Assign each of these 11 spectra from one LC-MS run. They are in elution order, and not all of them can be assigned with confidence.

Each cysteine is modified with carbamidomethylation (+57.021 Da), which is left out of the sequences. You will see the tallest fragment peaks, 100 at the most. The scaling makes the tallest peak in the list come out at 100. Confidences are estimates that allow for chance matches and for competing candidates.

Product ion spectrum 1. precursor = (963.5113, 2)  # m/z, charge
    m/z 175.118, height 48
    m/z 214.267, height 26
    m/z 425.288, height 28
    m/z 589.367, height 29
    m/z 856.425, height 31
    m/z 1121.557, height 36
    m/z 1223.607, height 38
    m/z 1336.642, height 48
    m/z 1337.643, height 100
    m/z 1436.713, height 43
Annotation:
175.12 y1
589.37 b5
856.43 y8
1121.56 y11
1336.64 y13
1337.64 y13 iso1
Best candidate: KLFTVNTGHAATAYFGAR picked at isotope +1 (confidence 0.60)
Observed mass: 1925.008 Da (M+1 peak)

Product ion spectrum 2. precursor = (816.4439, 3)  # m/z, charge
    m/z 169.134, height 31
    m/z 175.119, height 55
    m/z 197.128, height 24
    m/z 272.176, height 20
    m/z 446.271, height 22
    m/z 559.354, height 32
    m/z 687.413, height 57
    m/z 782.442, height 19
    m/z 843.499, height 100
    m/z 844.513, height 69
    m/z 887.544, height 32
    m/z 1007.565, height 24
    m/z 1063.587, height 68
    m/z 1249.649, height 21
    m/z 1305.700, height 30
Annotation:
169.13 internal PV-CO
175.12 y1
197.13 internal PV
446.27 y4
559.35 y5
687.41 y6
843.50 y8
1063.59 y10
1305.70 y13
Best candidate: M[+15.9949]KGVHVLPVYGGQGYGVQLSALR picked at isotope +2 (confidence 0.85)
PTMs: oxidation on M1
Calculated mass: 2444.2998 Da
Matched intensity: 69%
Observed mass: 2446.310 Da (M+2 peak)
Stretches of unproven order: M1-Y10, G11-Q13, G14-Y15, G16-V17, S20-L22

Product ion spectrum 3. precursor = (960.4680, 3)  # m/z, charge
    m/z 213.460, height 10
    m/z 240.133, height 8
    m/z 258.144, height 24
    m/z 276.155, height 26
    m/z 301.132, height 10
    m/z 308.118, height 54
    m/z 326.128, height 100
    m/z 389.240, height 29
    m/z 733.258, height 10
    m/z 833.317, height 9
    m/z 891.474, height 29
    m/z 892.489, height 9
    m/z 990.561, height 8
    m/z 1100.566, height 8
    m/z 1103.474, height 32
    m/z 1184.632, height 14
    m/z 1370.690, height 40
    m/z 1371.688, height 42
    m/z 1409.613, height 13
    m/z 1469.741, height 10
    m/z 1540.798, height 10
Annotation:
258.14 y2-H2O
276.16 y2
301.13 internal HY
308.12 b3-H2O
326.13 b3
389.24 y3
733.26 b6
891.47 y8
990.56 y9
1103.47 b10
1184.63 y11
1370.69 y13
1371.69 y13 iso1
1469.74 y14
1540.80 y15
Best candidate: GMHYEDVSALYAAVGEGHVSTQSVLEK picked at isotope +2 (confidence 0.90)
PTMs: none
Calculated mass: 2876.3651 Da
Matched intensity: 88%
Observed mass: 2878.382 Da (M+2 peak)
Stretches of unproven order: G1-H3, Y4-D6, V7-L10, Y11-A12, G15-E16, G17-H18, S20-V24, E26-K27

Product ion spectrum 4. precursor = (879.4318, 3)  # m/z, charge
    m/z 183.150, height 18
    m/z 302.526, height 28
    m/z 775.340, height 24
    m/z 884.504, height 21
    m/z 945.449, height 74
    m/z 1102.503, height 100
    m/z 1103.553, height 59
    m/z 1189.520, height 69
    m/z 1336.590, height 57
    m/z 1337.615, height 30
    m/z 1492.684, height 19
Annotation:
775.34 b7
945.45 b9
1102.50 y9
1189.52 y10
1336.59 y11
1492.68 y13
Best candidate: M[+15.9949]RGEVDAVAVVGVFSPIDESQEER picked at isotope +1 (confidence 0.90)
PTMs: oxidation on M1
Calculated mass: 2634.2595 Da
Matched intensity: 69%
Observed mass: 2635.274 Da (M+1 peak)
Stretches of unproven order: M1-A7, V8-A9, G12-V13, P16-R24

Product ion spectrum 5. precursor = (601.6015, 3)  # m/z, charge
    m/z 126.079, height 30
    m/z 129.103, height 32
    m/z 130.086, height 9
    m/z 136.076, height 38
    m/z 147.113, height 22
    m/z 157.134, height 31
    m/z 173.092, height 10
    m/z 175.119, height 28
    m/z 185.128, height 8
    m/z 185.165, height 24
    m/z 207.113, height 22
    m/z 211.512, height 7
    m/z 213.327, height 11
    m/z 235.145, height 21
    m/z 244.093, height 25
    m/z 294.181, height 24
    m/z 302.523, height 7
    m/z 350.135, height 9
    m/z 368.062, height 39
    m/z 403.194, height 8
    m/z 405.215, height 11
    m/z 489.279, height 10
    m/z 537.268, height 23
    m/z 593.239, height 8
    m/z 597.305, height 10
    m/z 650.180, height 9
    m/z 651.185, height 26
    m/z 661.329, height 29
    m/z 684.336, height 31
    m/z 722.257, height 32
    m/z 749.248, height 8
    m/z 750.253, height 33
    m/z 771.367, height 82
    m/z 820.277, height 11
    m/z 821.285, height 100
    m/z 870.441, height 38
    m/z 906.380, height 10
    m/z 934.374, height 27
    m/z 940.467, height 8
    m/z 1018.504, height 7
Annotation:
129.10 y1-H2O
130.09 y1-NH3
147.11 y1
294.18 y2
350.14 internal SFD
405.22 y3-NH3
537.27 y4
650.18 b6
684.34 y5
749.25 b7
771.37 y6
820.28 b8
870.44 y7
Best candidate: AQNPDAVAIVSFDQFK with an iron(III) ion in place of three protons (+52.911 Da); the site is not settled (confidence 0.90)
Observed mass: 1801.783 Da

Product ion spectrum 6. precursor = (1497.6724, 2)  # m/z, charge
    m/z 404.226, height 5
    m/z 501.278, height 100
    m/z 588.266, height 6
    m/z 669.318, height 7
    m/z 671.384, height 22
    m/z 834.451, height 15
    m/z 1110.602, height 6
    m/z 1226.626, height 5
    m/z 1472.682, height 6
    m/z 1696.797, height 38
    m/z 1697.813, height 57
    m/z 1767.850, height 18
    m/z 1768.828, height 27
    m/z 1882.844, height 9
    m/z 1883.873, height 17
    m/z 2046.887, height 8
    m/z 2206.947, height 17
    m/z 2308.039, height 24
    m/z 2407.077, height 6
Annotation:
404.23 y4
501.28 y5
588.27 b7
669.32 b8-H2O
671.38 y7
834.45 y8
1110.60 y10
1696.80 y15
1697.81 y15 iso1
1767.85 y16
1882.84 y17
Best candidate: GVGDSTAVTCYDAPQMDDYLYGIPSAAR picked at isotope +1 (confidence 0.70); GVGDSTAVTCYDAPQ[+0.9840]MDDYLYGIPSAAR (confidence 0.20)
The 1 Da shift has two readings: isotope or deamidation.
Observed mass: 2993.330 Da (M+1 peak)

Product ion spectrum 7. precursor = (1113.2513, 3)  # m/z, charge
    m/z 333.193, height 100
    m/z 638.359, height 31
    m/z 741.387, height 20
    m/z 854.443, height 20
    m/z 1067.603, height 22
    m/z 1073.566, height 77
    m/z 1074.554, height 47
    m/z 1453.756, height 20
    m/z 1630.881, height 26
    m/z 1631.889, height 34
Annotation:
333.19 y2
638.36 b6
1073.57 y10
1453.76 b14
1630.88 y15
1631.89 y15 iso1
Best candidate: RGVPIDIVTDQTSAHDPLAYLPLGTSVADWK picked at isotope +2 (confidence 0.60)
Observed mass: 3336.732 Da (M+2 peak)

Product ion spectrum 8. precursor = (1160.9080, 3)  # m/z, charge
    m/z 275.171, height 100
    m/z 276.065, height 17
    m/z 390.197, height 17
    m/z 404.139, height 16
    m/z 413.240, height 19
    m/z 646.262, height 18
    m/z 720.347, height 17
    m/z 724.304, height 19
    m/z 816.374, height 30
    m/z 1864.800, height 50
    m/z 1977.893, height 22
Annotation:
275.17 y3
276.07 internal DC
390.20 y4
404.14 internal CWG
413.24 b4
720.35 y7
816.37 b7
Best candidate: IALDCWGIAATAEELGSNQDRNFLLTTQDGAK picked at isotope +2 (confidence 0.55)
Observed mass: 3479.702 Da (M+2 peak)

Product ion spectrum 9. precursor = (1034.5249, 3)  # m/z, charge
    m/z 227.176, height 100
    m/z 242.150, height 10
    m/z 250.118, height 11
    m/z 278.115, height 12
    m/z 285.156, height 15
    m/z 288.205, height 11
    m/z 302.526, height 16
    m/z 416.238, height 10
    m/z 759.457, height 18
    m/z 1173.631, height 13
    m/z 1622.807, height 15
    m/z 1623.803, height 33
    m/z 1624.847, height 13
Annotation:
227.18 b2
288.21 y2
759.46 y6
1173.63 y10
Best candidate: ILFSDAQTMILDEPTNHLDADSVVWLR picked at isotope +2 (confidence 0.50); ILFSDAQTMILDEPTN[+0.9840]HLDADSVVWLR picked at isotope +1 (confidence 0.05)
The 1 Da shift has two readings: isotope or deamidation.
Observed mass: 3100.553 Da (M+2 peak)

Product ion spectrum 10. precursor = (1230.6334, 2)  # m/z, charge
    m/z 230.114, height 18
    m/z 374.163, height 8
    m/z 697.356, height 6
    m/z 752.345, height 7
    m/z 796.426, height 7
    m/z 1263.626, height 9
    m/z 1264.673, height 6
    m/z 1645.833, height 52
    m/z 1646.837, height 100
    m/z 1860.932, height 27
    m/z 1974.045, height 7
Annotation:
230.11 b2
374.16 b4
697.36 b7-H2O
796.43 b8-H2O
1263.63 y12
1645.83 y16
1646.84 y16 iso1
Best candidate: TQGSIIDVPDAVTNALLSEESATK picked at isotope +1 (confidence 0.60)
Observed mass: 2459.252 Da (M+1 peak)

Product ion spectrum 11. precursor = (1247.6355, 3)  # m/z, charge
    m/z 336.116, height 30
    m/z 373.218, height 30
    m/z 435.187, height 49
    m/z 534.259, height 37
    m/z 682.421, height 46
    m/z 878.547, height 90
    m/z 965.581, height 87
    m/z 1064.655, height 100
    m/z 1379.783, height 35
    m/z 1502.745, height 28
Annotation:
336.12 internal DGY
373.22 y3
435.19 internal DGYV
682.42 y6
878.55 y8
965.58 y9
1064.66 y10
1379.78 y13
Best candidate: VIDGYVVDIDAEDDADRALSEVESVVSPVPVLPTR picked at isotope +1 (confidence 0.60)
Observed mass: 3739.885 Da (M+1 peak)

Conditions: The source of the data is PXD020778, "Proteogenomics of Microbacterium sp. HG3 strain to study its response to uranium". Sample origin: Microbacterium sp. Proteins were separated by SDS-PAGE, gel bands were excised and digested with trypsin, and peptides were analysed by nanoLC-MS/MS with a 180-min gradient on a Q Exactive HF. Experimental condition: strain: HG3. Proteolytic enzyme: trypsin. The instrument used was Q Exactive HF.